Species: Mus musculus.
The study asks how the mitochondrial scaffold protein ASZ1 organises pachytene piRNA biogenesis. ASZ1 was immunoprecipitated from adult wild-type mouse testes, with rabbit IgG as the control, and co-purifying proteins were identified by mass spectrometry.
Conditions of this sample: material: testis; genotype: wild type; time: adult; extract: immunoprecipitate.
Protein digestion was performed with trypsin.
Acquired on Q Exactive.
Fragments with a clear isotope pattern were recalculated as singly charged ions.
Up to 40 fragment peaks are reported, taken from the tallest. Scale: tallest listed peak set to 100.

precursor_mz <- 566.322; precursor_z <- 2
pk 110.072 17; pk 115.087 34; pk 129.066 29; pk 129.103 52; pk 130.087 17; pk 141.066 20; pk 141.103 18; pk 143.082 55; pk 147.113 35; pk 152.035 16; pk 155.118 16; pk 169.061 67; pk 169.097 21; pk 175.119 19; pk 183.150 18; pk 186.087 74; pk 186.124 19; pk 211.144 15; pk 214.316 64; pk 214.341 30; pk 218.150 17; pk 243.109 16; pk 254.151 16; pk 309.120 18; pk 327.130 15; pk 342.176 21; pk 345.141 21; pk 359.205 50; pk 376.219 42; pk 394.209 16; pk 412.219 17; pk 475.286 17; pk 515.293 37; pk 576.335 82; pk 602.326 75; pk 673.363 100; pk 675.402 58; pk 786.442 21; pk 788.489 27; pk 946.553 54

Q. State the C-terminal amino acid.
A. Lysine, written K.

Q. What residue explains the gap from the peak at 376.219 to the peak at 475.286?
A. The spacing of 99.067 matches valine (V), whose residue mass is 99.068.

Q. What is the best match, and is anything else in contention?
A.
- GQGTLVTVSAAK, 0.99

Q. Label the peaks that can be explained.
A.
m/z 129.103: y1-18
m/z 130.087: y1-17
m/z 147.113: y1
m/z 169.061: b2-17
m/z 186.087: b2
m/z 218.150: y2
m/z 243.109: b3
m/z 327.130: b4-17
m/z 376.219: y4
m/z 475.286: y5
m/z 576.335: y6
m/z 675.402: y7
m/z 788.489: y8
m/z 946.553: y10